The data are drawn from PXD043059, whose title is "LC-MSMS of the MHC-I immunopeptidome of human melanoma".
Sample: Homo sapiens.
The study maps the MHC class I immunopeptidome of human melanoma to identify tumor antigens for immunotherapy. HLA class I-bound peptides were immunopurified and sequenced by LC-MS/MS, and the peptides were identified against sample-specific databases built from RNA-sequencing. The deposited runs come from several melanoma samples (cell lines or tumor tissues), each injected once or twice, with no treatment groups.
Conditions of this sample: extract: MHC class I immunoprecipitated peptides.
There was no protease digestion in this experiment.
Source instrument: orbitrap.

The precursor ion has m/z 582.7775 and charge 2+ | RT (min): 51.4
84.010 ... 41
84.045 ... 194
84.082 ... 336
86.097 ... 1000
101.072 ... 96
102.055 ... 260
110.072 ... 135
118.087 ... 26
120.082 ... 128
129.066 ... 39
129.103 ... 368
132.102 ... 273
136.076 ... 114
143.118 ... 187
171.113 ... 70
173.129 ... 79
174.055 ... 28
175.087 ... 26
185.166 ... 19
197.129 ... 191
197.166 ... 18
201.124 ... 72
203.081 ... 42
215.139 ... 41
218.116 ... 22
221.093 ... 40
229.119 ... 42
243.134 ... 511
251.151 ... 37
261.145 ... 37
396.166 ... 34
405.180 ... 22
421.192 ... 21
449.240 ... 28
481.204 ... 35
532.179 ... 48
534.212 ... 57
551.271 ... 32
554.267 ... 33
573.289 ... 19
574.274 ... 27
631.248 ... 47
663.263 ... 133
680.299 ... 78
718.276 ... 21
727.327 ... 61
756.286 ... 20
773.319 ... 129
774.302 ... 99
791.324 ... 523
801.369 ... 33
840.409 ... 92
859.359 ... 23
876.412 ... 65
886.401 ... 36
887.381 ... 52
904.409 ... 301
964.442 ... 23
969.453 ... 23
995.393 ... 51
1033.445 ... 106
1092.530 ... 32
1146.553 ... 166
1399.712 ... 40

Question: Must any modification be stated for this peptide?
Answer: Yes, as follows: oxidation on M3.

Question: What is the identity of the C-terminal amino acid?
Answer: Leucine or isoleucine, L/I.

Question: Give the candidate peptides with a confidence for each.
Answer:
- KEM[+15.9949]EEQIEI (confident)

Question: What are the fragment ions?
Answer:
ion	m/z
y1	132.10
y2	261.15
b3	405.18
b5	663.26
b6	791.32
b6++	396.17
b7	904.41
b8	1033.45
y2-H2O	243.13
b6-CH4SO	727.33
b6-H2O	773.32
b6-NH3	774.30
b7-CH4SO	840.41
b7-H2O	886.40
b7-NH3	887.38
b8-CH4SO	969.45
a7	876.41
imm E-H2O	84.05
imm K-NH3	84.08
imm L/I	86.10
imm Q	101.07
imm E	102.06